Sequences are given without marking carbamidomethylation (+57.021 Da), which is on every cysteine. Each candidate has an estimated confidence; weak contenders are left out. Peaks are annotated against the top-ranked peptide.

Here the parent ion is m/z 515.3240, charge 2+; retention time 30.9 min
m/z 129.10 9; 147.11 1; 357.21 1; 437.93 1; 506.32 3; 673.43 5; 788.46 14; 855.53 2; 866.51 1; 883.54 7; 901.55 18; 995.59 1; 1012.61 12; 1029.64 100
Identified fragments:
- y1, 147.11
- y6, 673.43
- y7, 788.46
- y8, 901.55
- b3, 357.21
- b8, 883.54
- y1-H2O, 129.10
- b8-NH3, 866.51
- a8, 855.53
- prec-H2O++, 506.32
- prec, 1029.64
Proposed peptide: KLDGSRLIK, good, 95%
Chemical formula: C45H84N14O13
Monoisotopic mass: 1028.6342 Da
Error: -0.8 ppm
Intensity explained: 92%
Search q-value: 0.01
Protein match: Small ribosomal subunit protein eS7 (RPS7, P62081)
Position in protein: 147-155
Taxon: Homo sapiens
Residues the ladder does not order: G4-I8

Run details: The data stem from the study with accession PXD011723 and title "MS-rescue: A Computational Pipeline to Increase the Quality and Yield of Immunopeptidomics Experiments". The sample analysed here came from Homo sapiens. The peptides were measured without protease digestion. The measurements were made on Orbitrap Fusion Lumos.